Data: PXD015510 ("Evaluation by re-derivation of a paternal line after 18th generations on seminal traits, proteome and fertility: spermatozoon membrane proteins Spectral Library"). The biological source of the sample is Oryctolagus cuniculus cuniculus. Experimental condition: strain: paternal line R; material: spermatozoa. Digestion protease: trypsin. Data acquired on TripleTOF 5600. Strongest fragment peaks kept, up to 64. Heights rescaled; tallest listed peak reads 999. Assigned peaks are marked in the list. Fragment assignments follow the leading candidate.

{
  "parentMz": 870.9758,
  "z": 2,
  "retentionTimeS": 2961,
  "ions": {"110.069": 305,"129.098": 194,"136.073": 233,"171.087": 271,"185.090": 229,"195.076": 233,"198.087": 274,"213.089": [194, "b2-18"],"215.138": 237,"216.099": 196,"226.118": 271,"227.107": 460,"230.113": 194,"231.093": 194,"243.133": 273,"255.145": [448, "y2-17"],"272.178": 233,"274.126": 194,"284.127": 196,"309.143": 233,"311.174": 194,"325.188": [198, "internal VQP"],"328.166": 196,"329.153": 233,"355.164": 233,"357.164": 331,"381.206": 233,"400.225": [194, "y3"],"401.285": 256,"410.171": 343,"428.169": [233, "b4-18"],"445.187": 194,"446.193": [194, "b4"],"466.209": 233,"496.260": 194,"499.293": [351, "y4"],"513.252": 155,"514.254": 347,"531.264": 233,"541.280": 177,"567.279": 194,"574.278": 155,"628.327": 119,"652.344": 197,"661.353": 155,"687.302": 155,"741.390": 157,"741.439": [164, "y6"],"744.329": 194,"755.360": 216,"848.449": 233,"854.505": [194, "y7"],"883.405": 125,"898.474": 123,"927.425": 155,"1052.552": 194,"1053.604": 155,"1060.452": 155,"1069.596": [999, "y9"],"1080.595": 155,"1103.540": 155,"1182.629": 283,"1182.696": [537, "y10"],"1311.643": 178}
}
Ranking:
1) ETNTLINTILEVQPR (confidence 0.99)
Mods: none; Chemical formula: C75H129N21O26; Precursor mass error: -2.7 ppm; Intensity explained: 25%; Backbone bonds with an ion: 7 of 14; Protein: Dynein axonemal heavy chain 6 (DNAH6, G1SYH9); Protein's organism: Oryctolagus cuniculus; Residues whose order the peaks leave open: E1-T4, N7-T8, L10-E11, Q13-R15